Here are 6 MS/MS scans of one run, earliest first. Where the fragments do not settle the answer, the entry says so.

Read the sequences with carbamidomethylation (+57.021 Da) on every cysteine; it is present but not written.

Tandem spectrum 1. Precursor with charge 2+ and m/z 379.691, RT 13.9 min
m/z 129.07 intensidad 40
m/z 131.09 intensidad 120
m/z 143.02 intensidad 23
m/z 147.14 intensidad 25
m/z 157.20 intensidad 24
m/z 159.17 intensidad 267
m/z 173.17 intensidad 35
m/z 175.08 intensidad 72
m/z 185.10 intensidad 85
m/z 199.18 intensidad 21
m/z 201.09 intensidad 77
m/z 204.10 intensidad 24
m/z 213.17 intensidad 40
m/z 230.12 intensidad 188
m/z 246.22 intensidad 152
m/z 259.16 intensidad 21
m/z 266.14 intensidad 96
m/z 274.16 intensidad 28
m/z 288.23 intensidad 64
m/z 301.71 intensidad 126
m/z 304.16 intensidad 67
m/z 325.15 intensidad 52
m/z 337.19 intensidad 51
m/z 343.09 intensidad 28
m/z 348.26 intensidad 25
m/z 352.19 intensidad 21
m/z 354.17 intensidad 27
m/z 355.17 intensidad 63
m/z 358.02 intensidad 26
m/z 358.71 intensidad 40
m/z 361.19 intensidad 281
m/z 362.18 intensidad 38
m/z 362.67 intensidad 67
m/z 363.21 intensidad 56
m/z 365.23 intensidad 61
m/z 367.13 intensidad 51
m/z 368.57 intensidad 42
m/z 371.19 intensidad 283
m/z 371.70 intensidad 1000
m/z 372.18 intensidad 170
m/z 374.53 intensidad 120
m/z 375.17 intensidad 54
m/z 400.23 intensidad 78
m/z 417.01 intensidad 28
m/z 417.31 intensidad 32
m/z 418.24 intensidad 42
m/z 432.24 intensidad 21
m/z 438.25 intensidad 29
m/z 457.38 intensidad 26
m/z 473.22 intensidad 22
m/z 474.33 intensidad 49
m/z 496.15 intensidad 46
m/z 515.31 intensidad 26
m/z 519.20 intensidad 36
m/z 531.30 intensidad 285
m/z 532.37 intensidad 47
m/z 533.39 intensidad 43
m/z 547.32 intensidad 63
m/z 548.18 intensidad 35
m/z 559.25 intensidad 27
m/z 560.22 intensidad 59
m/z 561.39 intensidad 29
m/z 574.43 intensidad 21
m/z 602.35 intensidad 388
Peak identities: nothing assigned
Leading candidate: no confident match

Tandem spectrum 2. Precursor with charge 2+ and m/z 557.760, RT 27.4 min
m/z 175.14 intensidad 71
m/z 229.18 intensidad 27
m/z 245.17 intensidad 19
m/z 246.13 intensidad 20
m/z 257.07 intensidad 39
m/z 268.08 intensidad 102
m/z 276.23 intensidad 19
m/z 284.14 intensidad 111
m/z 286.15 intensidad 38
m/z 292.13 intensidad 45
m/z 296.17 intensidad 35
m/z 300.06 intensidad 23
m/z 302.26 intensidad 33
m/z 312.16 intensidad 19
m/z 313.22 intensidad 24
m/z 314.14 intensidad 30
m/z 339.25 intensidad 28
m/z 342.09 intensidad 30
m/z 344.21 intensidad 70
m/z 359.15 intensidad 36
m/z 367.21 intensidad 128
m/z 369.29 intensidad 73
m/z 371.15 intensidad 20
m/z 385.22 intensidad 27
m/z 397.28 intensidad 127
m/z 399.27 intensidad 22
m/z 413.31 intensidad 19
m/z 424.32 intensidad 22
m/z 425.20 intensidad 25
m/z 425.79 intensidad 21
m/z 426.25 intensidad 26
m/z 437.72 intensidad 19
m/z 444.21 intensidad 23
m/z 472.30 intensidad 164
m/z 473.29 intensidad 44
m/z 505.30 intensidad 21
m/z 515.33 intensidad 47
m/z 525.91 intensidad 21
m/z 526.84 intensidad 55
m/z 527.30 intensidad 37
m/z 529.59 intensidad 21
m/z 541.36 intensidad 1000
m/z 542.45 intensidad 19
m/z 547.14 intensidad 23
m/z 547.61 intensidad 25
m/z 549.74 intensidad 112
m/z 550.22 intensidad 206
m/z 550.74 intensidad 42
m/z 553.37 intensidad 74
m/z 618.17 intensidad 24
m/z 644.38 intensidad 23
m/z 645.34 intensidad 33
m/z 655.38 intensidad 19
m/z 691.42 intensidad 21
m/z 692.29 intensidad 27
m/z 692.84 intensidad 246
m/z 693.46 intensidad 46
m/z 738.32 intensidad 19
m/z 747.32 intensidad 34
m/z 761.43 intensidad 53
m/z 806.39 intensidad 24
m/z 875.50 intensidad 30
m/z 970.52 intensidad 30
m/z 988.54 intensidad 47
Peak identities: nothing assigned
Leading candidate: not identified

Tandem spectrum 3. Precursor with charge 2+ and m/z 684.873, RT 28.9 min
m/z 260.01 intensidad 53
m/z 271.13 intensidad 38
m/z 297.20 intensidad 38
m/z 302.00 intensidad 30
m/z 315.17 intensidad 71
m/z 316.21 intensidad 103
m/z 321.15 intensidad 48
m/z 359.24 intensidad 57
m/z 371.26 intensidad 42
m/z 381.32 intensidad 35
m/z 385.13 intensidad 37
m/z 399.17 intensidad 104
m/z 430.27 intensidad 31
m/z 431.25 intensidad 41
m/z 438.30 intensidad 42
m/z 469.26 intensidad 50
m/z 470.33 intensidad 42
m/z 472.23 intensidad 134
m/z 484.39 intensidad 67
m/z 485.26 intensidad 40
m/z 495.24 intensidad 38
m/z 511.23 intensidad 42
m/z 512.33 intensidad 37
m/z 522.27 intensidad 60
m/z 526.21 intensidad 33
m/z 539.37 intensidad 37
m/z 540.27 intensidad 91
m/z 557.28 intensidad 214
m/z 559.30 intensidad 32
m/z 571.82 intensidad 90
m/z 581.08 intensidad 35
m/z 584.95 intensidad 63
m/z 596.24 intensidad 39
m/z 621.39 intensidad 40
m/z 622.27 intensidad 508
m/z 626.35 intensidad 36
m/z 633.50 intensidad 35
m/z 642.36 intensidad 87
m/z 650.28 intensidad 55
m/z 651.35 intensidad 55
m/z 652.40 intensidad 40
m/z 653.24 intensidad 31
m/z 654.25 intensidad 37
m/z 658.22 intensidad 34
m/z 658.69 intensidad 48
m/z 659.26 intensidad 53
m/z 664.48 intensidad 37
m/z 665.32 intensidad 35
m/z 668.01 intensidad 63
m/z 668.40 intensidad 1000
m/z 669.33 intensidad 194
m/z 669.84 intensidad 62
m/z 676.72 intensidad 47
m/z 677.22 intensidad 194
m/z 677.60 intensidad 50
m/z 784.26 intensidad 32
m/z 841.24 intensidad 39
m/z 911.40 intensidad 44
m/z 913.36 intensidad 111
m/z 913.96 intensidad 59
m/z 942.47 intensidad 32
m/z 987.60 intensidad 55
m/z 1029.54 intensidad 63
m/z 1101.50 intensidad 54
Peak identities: y3 at 359.24; y4 at 472.23; y10 at 1101.50; b8 at 784.26; a6 at 557.28
Leading candidate: [-17.0265]-QGVTDTAQLLIAR (weak, 40%)

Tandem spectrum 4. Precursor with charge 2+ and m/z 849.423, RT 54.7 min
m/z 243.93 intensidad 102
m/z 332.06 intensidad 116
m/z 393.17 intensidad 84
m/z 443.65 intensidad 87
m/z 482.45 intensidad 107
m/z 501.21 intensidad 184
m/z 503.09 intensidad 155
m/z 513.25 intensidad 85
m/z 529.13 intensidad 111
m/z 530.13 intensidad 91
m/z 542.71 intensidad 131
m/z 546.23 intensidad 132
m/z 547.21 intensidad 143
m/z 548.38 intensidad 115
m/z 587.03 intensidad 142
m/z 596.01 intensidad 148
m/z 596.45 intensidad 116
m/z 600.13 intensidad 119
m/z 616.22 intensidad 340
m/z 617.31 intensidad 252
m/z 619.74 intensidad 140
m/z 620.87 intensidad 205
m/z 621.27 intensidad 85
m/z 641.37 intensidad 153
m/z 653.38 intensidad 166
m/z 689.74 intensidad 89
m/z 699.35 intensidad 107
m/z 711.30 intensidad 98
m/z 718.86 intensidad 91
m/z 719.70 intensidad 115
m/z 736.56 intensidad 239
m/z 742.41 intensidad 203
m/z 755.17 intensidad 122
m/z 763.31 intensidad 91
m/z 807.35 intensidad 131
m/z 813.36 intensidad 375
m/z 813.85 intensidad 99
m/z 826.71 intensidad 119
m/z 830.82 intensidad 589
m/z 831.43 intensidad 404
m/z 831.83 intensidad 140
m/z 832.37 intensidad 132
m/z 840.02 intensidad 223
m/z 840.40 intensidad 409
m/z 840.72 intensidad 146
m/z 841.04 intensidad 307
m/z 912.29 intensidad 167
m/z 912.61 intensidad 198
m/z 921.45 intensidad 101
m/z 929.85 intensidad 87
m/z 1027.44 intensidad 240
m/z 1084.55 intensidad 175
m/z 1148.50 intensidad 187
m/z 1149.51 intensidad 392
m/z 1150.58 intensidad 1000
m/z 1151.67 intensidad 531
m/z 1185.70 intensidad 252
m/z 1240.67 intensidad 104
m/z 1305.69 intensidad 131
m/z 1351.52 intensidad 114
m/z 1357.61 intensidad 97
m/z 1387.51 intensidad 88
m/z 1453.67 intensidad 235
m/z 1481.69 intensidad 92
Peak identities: y5 at 641.37; y6 at 742.41; y7 at 813.36; y8 at 912.61; y9 at 1027.44; y10 at 1084.55; y10(2+) at 542.71; y11 at 1185.70; y13 at 1357.61; y14(2+) at 736.56; b5 at 513.25; y14-18 at 1453.67; b6-18 at 596.45; b7-18 at 653.38; parent-18(2+) at 840.40
Leading candidate: ILNGDTGDVATDTIHR (very strong, 99%)

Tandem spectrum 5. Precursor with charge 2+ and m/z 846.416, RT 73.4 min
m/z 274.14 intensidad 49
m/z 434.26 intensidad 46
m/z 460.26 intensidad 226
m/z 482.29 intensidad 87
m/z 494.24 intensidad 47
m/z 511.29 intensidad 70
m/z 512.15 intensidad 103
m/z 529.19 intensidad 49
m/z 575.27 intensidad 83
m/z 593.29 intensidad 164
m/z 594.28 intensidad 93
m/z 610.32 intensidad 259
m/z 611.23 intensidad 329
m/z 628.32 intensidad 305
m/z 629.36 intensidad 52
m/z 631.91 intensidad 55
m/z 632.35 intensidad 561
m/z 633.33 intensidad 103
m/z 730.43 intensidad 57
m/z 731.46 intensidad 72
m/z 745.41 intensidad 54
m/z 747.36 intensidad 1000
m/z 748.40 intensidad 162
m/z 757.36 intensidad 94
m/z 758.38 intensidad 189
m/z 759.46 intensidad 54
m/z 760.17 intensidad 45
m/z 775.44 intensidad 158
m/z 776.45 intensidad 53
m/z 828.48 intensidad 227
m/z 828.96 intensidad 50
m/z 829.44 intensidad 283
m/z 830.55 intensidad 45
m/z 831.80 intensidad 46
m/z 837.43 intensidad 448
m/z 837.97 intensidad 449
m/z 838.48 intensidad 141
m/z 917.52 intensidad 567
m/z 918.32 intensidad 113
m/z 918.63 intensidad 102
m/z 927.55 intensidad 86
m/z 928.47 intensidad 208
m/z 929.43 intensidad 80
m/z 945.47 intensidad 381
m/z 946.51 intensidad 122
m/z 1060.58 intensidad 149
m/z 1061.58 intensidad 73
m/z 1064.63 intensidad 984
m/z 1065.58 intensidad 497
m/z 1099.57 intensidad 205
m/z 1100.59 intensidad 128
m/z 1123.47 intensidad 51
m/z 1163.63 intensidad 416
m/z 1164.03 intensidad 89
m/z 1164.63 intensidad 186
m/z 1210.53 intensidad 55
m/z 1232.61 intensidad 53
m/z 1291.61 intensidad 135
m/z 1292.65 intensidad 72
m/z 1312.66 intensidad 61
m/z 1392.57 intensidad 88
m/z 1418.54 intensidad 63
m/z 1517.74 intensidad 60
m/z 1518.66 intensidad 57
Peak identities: nothing assigned
Leading candidate: no confident match

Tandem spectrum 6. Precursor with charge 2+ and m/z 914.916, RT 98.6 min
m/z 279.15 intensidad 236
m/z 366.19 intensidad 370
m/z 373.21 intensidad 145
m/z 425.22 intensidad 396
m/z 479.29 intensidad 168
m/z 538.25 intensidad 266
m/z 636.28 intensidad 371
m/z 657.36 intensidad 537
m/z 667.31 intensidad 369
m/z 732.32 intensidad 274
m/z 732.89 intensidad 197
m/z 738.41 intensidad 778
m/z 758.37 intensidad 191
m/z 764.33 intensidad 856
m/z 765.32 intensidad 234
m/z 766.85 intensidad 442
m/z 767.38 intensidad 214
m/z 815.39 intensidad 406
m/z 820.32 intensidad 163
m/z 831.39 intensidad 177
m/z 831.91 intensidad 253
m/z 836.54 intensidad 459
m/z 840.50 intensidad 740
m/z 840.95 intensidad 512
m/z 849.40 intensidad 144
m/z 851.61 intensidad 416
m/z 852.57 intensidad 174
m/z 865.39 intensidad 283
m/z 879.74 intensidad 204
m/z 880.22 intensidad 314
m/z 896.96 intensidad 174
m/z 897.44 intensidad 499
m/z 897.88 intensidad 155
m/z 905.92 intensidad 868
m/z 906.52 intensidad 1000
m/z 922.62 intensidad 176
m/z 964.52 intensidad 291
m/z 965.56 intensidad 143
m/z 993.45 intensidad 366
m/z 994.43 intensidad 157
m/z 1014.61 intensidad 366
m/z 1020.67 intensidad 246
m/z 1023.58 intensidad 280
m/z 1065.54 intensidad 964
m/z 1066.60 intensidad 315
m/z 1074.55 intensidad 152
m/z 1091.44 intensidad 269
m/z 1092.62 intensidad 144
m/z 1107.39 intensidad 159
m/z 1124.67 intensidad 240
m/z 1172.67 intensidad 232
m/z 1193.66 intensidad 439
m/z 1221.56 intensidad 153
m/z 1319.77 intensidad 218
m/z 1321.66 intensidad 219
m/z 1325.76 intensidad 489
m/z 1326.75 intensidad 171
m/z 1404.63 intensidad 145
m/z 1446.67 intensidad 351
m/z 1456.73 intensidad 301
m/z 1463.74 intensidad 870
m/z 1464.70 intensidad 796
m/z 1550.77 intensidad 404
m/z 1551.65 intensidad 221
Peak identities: nothing assigned
Leading candidate: unidentified

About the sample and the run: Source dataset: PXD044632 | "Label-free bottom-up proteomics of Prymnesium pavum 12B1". Organism: Prymnesium parvum. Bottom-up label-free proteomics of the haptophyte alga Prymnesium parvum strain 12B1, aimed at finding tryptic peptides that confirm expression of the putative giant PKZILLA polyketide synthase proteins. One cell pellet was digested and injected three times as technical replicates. Experimental condition: strain: 12B1; material: lyophilized cell pellet; extract: tryptic peptides (urea/SDS lysate). Digestion: trypsin. The mass spectrometer used was Orbitrap Fusion, with CID as the fragmentation method. The fragment scans are low resolution (about ±0.5 m/z).